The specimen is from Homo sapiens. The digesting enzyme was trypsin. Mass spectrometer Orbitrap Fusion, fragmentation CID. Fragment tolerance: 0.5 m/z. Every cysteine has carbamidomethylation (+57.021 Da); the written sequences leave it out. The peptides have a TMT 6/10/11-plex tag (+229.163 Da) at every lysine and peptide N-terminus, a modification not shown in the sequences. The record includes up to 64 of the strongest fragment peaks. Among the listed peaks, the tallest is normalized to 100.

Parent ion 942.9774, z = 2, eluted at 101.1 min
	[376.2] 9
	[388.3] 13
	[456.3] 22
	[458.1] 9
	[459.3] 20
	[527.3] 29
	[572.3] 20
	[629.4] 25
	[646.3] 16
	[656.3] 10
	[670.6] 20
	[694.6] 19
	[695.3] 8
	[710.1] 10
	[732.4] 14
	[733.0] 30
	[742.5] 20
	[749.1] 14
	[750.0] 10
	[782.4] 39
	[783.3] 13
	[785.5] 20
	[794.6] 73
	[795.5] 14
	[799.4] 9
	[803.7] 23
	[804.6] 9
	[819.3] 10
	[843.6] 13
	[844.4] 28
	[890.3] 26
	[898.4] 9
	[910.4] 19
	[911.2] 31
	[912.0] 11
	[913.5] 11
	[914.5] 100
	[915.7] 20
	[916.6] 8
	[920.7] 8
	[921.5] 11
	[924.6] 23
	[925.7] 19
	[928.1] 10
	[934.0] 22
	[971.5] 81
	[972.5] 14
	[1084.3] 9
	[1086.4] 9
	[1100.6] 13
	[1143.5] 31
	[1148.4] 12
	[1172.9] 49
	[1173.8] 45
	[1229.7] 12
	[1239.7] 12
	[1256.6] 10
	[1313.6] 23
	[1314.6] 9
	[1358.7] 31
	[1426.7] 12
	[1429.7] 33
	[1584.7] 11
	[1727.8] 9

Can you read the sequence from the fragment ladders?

Precursor neutral mass is 1883.940 Da (m/z 942.9774, charge state 2+).

The y ladder begins at 19.018 (water plus a proton) and is read from the C-terminus:
y ion 456.3: +437.3 = a gap (residues unknown)
y ion 527.3: +71.0 = A
y ion 656.3: +129.0 = E
y ion 785.5: +129.2 = E
y ion 971.5: +186.0 = possibly W, or A + D, or E + G, or S + V (order not shown)
y ion 1086.4: +114.9 = D
y ion 1143.5: +57.1 = G
y ion 1256.6: +113.1 = L/I
y ion 1313.6: +57.0 = G
y ion 1426.7: +113.1 = L/I
y ion 1584.7: +158.0 = possibly A + S, or G + T (order not shown)
Last y -> MH+ (whole peptide): 300.2 = A with the terminal +229.16

b ladder from the N-terminus, baseline proton = 1.007:
b2 388.3: +387.3 = possibly A + S, or G + T, after taking off the terminal +229.16 (order not shown)
b3 459.3: +71.0 = A
b4 572.3: +113.0 = L/I
b5 629.4: +57.1 = G
b6 742.5: +113.1 = L/I
b7 799.4: +56.9 = G
b ion 1100.6: +301.2 = possibly D + W (order not shown)
b ion 1229.7: +129.1 = E
b ion 1358.7: +129.0 = E
b ion 1429.7: +71.0 = A
Final b -> MH+ less water: 437.2 = a gap (residues unknown)

Joining the ladders at b 388.3 and y 1584.7: 87.0 = S

From these steps alone: ASALGLGD(186.0 Da)EEA(437.3 Da). L is written for L/I.

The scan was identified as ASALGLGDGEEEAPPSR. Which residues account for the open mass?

186.0 Da is GE, whose residues add up to 186.064.
437.3 Da is PPSR, whose residues add up to 437.239.
Total: 1883.943 Da calculated, 1883.940 Da from the precursor.

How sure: 99%
Peak annotations:
| m/z | ion |
|---|---|
| 456.3 | y4 |
| 527.3 | y5 |
| 656.3 | y6 |
| 785.5 | y7 |
| 971.5 | y9 |
| 1086.4 | y10 |
| 1143.5 | y11 |
| 1256.6 | y12 |
| 1313.6 | y13 |
| 1426.7 | y14 |
| 1584.7 | y16 |
| 388.3 | b2 |
| 459.3 | b3 |
| 572.3 | b4 |
| 629.4 | b5 |
| 742.5 | b6 |
| 799.4 | b7 |
| 1100.6 | b10 |
| 1229.7 | b11 |
| 1358.7 | b12 |
| 1429.7 | b13 |
| 914.5 | y8 or b8 |
| 934.0 | precursor-18^2+ |
| 972.5 | y9 13C |
| 1314.6 | y13 13C |